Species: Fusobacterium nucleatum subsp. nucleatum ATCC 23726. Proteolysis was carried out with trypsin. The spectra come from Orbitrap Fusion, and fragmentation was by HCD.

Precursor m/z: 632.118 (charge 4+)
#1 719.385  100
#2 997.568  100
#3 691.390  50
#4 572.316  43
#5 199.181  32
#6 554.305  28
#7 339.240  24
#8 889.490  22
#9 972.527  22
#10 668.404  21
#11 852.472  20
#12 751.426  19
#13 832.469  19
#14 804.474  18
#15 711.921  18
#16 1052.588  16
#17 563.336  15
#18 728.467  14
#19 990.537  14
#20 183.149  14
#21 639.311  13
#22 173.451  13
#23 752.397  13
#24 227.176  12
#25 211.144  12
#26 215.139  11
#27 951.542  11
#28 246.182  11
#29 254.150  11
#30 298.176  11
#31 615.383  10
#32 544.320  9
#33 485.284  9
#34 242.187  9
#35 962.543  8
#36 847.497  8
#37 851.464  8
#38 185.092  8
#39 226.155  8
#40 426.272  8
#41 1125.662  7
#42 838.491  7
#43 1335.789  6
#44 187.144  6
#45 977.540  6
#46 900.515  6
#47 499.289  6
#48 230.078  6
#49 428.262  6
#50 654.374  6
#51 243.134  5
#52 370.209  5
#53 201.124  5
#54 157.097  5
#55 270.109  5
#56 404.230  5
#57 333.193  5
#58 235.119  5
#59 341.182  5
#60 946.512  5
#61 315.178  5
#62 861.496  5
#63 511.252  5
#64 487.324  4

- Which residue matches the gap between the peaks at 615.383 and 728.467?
  A difference of 113.084 is observed; it matches leucine or isoleucine (L/I), residue mass 113.084.

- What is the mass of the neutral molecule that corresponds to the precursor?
  Take the m/z, subtract 1.00728, multiply what remains by 4, and you get 2524.443 Da.

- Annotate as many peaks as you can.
  - 246.182: y2 +VK
- 487.324: y4 +QI
- 615.383: y6 +GA
- 728.467: y7 +L
- 900.515: y9 +GD
- 997.568: y10 +P
- 499.289: y10++
- 1125.662: y11 +K
- 563.336: y11++
- 1335.789: y13 +PL
- 668.404: y13++
- 711.921: y14++ +S
- 847.497: y17++ +GTL
- 315.178: b3 +RSA
- 428.262: b4 +I
- 485.284: b5 +G
- 572.316: b6 +S
- 719.385: b7 +F
- 832.469: b8 +L
- 889.490: b9 +G
- 990.537: b10 +T
- 838.491: y17-H2O++
- 554.305: b6-H2O
- 972.527: b10-H2O
- 804.474: b16-H2O++
- 544.320: a6
- 691.390: a7
- 861.496: a9
- 962.543: a10
- 157.097: internal-SP-CO
- 183.149: internal-PL-CO
- 185.092: internal-SP
- 187.144: internal-TL-CO
- 201.124: internal-LS
- 211.144: internal-PL
- 215.139: internal-TL
- 226.155: internal-KP
- 242.187: internal-LK
- 270.109: internal-PGD
- 298.176: internal-LSP
- 339.240: internal-PLK
- 370.209: internal-LGAQ
- 426.272: internal-SPLK
- 511.252: internal-PGDLGA

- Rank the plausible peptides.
  RSAIGSFLGTLSPLKPGDLGAQIVK, almost certain, 99%
Likely also present: LLELDNFTVTPHLAWK (3+), giving b2 227.176, y2 333.193, y3 404.230, y5 654.374, y6 751.426, y7 852.472, y8 951.542, y9 1052.588